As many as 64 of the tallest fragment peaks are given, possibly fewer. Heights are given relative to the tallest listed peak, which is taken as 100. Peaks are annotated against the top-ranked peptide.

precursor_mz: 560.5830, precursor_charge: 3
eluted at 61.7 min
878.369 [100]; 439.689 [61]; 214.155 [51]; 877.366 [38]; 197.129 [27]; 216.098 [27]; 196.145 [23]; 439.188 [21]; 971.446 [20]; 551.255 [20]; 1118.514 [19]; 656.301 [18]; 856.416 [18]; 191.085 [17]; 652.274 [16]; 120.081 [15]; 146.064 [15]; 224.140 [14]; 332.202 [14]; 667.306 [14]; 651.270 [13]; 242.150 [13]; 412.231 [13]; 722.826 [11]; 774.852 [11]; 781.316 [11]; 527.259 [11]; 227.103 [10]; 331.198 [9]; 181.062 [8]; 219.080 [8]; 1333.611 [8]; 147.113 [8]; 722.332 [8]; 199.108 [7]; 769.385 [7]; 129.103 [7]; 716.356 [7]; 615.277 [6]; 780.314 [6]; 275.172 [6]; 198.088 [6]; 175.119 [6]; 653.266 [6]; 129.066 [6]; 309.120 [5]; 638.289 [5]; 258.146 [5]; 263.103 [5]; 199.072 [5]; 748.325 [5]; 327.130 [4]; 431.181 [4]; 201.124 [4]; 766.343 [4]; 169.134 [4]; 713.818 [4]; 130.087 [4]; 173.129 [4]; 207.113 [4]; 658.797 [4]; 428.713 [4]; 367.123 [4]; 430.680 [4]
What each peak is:
m/z 971.446: y8
m/z 1118.514: y9
m/z 656.301: y5
m/z 856.416: y7
m/z 191.085: a2
m/z 120.081: immonium F
m/z 667.306: y11(2+)
m/z 412.231: y3
m/z 722.826: y12-17(2+)
m/z 774.852: y13(2+)
m/z 527.259: y4
m/z 219.080: b2
m/z 1333.611: y11
m/z 147.113: y1
m/z 722.332: y12-18(2+)
m/z 769.385: y6
m/z 129.103: y1-18
m/z 615.277: y10-17(2+)
m/z 275.172: y2
m/z 638.289: y5-18
m/z 258.146: y2-17
m/z 766.343: y13-17(2+)
m/z 130.087: y1-17
m/z 658.797: y11-17(2+)
m/z 428.713: y7(2+)
Peptide: MSQSQFDSLEDHQK
Reliability: almost certain, 99%
PTMs: none; Formula: C69H106N20O27S; Theoretical neutral mass: 1678.7257 Da; Precursor error: +0.9 ppm; Backbone bonds with an ion: 12 of 13; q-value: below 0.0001; Protein: DnaJ homolog subfamily C member 25 (Dnajc25, A2ALW5); Protein's organism: Mus musculus

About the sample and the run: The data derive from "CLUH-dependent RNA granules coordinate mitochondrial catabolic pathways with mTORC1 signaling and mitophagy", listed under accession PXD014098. Origin (species): Mus musculus. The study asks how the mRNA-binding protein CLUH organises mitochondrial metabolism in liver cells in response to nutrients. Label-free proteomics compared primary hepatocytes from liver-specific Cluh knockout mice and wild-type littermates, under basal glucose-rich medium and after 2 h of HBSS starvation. Enzyme: trypsin. Which instrument and fragmentation? Q Exactive and HCD.